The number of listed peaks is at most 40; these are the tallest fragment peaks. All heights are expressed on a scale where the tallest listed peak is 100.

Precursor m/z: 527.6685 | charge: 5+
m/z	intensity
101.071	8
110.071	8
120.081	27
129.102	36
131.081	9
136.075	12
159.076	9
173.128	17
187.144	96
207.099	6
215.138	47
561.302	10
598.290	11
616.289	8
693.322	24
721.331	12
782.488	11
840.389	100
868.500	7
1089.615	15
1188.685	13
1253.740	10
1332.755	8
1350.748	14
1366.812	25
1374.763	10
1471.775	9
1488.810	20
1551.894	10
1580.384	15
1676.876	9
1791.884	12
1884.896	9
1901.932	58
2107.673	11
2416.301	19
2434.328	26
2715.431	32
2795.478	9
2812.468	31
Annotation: 1089.615 [y9]; 1188.685 [y10 +V]; 1374.763 [y11 +W]; 1488.810 [y12 +N]; 1676.876 [y14 +GM]; 1791.884 [y15 +D]; 159.076 [b2 +SA]; 616.289 [b7]; 129.102 [y1-18]; 1471.775 [y12-17]; 1901.932 [y16-18]; 598.290 [b7-18]; 131.081 [a2]; 101.071 [Imm-Q]
Suggested sequence: SALTGEGVQDGMNWVC[Carbamidomethyl]KNVNAKKK - high, 90%
Modified residues: carbamidomethylation on C16 | Chemical formula: C111H184N34O36S2 | Calculated mass: 2633.3054 Da | Precursor mass error: +0.3 ppm | Share of listed intensity explained: 28% | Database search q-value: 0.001 | Precursor neutral mass: 2633.306 Da | Residues the ladder does not order: S1-A2, L3-G7, V8-Q9, G11-M12, C16-K24

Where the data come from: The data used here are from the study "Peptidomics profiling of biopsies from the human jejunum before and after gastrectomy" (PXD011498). Taxon: Homo sapiens. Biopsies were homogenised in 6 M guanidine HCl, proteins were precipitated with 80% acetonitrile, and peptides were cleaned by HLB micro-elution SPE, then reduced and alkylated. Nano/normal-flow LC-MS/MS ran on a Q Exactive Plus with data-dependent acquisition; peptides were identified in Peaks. The sample: material: jejunum biopsy tissue; extract: peptides, guanidine HCl homogenate, acetonitrile precipitation, HLB solid phase extraction, reduced and alkylated. No protease was used to prepare these peptides.